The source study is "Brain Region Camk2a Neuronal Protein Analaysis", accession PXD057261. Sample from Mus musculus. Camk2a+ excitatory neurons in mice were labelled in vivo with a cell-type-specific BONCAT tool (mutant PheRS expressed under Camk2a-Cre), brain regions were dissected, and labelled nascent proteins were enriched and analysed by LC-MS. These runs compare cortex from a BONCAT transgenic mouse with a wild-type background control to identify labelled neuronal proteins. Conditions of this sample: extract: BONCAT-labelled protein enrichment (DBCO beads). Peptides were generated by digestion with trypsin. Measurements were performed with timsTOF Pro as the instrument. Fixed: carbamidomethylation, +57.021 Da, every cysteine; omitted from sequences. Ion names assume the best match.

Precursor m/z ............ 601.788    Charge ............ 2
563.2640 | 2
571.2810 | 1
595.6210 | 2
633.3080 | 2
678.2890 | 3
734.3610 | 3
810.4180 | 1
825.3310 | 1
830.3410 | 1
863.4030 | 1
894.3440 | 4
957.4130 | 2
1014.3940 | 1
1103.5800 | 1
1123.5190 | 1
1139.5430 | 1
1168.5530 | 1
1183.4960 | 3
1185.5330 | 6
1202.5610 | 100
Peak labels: [(957.4130, "b_8"), (1202.5610, "parent")]
Best match: REGGWQNEAR
Chance of being right: 60%